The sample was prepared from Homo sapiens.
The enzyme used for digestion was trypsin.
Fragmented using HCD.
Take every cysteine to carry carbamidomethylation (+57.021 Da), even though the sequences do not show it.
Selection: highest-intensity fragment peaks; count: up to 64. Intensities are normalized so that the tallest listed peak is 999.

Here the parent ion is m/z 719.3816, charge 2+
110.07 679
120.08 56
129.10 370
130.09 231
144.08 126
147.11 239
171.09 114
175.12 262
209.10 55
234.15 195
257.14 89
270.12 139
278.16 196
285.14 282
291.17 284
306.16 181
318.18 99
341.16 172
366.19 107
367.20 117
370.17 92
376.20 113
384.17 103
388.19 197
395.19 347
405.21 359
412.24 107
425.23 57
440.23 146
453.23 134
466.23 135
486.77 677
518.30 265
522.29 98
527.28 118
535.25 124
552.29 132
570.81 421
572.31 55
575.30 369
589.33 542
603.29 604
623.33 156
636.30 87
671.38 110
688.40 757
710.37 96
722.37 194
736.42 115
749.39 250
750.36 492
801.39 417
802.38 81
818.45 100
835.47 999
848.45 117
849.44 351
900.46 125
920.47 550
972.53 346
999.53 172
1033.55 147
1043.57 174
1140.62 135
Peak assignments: [(147.11, "y1+"), (234.15, "y2+"), (291.17, "y3+"), (405.21, "y4+"), (518.30, "y5+"), (589.33, "y6+"), (688.40, "y7+"), (835.47, "y8+"), (972.53, "y9+"), (486.77, "y9++"), (1043.57, "y10+"), (522.29, "y10++"), (1140.62, "y11+"), (570.81, "y11++"), (395.19, "b4+"), (466.23, "b5+"), (603.29, "b6+"), (750.36, "b7+"), (849.44, "b8+"), (920.47, "b9+"), (1033.55, "b10+"), (129.10, "y1-H2O+"), (130.09, "y1-NH3+"), (388.19, "y4-NH3+"), (572.31, "y6-NH3+"), (671.38, "y7-NH3+"), (818.45, "y8-NH3+"), (367.20, "a4+"), (575.30, "a6+"), (722.37, "a7+"), (710.37, "precursor-H2O++"), (209.10, "internal AH"), (257.14, "internal HF-CO"), (285.14, "internal HF"), (306.16, "internal PAH"), (318.18, "internal FVA"), (453.23, "internal PAHF"), (552.29, "internal PAHFV"), (623.33, "internal PAHFVA"), (110.07, "imm H"), (120.08, "imm F")]
Proposed sequence: [Gln->pyro-Glu]-QSVPAHFVALNGSK (confident, 99%)
Calculated monoisotopic mass: 1436.7412 Da
Source protein: Complement C2 (C2, P06681)
Position in protein: 611-624
Protein's organism: Homo sapiens
Precursor neutral mass: 1436.749 Da